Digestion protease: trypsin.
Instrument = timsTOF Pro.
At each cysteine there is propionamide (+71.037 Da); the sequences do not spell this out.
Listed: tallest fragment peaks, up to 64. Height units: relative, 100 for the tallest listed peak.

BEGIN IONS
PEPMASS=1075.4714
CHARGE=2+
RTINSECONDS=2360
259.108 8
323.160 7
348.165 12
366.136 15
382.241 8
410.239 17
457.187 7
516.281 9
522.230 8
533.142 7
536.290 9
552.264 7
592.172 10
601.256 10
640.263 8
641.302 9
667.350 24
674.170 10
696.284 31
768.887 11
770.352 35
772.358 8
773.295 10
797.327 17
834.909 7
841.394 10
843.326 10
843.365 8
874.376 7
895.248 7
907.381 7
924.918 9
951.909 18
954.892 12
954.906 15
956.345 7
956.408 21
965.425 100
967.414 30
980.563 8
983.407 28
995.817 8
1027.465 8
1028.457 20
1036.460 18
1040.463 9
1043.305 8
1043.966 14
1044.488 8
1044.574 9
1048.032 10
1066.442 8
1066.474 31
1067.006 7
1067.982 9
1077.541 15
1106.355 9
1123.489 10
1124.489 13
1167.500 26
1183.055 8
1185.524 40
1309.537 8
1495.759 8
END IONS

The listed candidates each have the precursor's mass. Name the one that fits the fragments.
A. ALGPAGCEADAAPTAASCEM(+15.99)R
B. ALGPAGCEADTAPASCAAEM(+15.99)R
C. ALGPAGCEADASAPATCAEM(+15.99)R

C: ALGPAGCEADASAPATCAEM(+15.99)R. A count of matched b and y ions gives 10 for A, 9 for B and 16 for C.

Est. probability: 99%
Identified fragments:
- 410.239: b5
- 522.230: y4
- 641.302: b7
- 696.284: y5
- 770.352: b8
- 797.327: y6
- 841.394: b9
- 954.892: y18++
- 956.408: b10
- 965.425: y8
- 983.407: y19++
- 1027.465: b11
- 1036.460: y9
- 1066.474: precursor-H2O++
- 1123.489: y10
- 1124.489: y10 13C
- 1167.500: b13-H2O
- 1185.524: b13
- 1309.537: y12